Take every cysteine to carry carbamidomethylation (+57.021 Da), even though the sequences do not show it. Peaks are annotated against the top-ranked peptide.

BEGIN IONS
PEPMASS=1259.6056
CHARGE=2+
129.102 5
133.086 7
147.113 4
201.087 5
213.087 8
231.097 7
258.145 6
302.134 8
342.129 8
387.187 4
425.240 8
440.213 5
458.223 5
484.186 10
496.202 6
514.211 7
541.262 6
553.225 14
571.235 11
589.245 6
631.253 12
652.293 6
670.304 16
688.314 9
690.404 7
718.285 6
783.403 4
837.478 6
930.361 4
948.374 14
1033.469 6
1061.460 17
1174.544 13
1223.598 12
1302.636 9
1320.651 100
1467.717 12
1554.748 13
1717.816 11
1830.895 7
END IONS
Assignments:
m/z 147.11: y1 +K
m/z 690.40: y6
m/z 837.48: y7 +F
m/z 1223.60: y10 +PCE
m/z 1320.65: y11 +P
m/z 1467.72: y12 +F
m/z 1554.75: y13 +S
m/z 1717.82: y14 +Y
m/z 1830.90: y15 +L
m/z 231.10: b2 +ET
m/z 589.25: b6
m/z 688.31: b7 +V
m/z 129.10: y1-H2O
m/z 1302.64: y11-H2O
m/z 213.09: b2-H2O
m/z 342.13: b3-H2O
m/z 514.21: b5-H2O
m/z 571.24: b6-H2O
m/z 670.30: b7-H2O
m/z 201.09: internal EA
m/z 258.15: internal TGV
m/z 302.13: internal TEA
m/z 484.19: internal PPCE
m/z 631.25: internal PPCEF
m/z 718.29: internal PPCEFS
Likeliest peptide: ETEATGVLYSFPPCEFSTELLK
ID confidence: 99%
Modifications: only the fixed ones
Monoisotopic mass: 2517.1985 Da
Precursor error: -0.7 ppm
Cleavages seen: 11 of 21
Observed mass: 2517.197 Da

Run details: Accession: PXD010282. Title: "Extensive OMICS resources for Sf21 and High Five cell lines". Species in the dataset: Spodoptera frugiperda and Trichoplusia ni. The sample: strain: Sf21; material: cells; extract: tryptic peptides, high pH reversed-phase prefractionated; method: MaxQuant Andromeda peak list, HCD FTMS. Enzymatic digestion was performed using trypsin. Note that fragments of known charge are reported as if singly charged.